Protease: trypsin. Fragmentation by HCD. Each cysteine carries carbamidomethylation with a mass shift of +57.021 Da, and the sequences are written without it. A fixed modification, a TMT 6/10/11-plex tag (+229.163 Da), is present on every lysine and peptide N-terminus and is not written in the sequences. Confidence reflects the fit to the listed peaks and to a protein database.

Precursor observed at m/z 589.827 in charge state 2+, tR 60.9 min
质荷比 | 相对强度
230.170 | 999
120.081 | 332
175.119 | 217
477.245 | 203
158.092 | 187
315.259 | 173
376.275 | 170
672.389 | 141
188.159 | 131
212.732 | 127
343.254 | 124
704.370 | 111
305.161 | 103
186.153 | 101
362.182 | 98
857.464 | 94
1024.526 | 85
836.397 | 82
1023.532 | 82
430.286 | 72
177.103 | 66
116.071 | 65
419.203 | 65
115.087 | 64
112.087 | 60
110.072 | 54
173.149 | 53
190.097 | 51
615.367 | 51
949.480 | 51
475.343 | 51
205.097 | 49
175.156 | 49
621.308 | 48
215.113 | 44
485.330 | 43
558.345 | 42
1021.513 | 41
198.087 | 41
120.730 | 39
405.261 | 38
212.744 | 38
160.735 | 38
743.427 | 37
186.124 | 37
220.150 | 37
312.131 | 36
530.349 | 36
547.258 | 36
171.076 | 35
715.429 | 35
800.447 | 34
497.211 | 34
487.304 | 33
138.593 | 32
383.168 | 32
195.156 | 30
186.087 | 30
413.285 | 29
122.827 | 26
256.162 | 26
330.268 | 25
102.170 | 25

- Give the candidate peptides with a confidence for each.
  LSGAGGAGGFR
Match probability: 0.99

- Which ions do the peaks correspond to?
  [(112.09, "Imm-R-NH3"), (120.08, "Imm-F"), (158.09, "y1-NH3+"), (175.12, "y1+"), (186.09, "GAG internal"), (230.17, "cleaved tag"), (305.16, "y2-NH3+"), (315.26, "a1+"), (343.25, "b1+"), (362.18, "y3-NH3+"), (419.20, "y4-NH3+"), (430.29, "b2+"), (487.30, "b3+"), (530.35, "a4+"), (547.26, "y6-NH3+"), (558.35, "b4+"), (615.37, "b5+"), (621.31, "y7+"), (672.39, "b6+"), (715.43, "a7+"), (743.43, "b7+"), (800.45, "b8+"), (836.40, "y10+"), (857.46, "b9+")]

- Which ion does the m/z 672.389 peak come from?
  The peak at m/z 672.389 is the ion b6+, which here means the first 6 residues (LSGAGG), charge 1+.